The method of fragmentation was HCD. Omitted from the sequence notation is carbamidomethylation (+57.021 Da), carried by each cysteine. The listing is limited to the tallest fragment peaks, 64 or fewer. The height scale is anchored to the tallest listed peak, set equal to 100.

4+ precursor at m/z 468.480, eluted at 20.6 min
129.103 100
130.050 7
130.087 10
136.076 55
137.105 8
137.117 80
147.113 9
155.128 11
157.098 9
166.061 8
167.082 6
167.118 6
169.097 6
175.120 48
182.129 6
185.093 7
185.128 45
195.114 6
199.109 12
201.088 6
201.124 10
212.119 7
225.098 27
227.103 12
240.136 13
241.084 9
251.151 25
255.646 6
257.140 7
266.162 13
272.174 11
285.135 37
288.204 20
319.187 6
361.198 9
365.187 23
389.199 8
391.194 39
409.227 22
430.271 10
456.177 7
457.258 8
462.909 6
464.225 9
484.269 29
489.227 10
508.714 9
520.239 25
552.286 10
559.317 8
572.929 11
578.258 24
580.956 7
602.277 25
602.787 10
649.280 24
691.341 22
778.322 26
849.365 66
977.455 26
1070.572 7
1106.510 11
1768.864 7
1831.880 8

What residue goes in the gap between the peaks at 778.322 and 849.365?
The two peaks differ by 71.043; this matches alanine (A), residue mass 71.037.

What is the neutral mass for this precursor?
Result 1869.891 Da; calc: (m/z − 1.00728) × 4.

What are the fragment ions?
- y(1) +R, 175.120
- y(3) +SE, 391.194
- y(4) +E, 520.239
- y(5) +E, 649.280
- y(6) +E, 778.322
- y(7) +A, 849.365
- y(8) +K, 977.455
- y(8)(2+), 489.227
- y(9) +E, 1106.510
- y(10)(2+) +P, 602.277
- b(2) +FH, 285.135
- b(4) +KA, 484.269
- a(2), 257.140
- parent-NH3(4+), 464.225

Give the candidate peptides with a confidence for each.
FHKAPSPEKAEEESER - very high

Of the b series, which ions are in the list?
b2 and b4.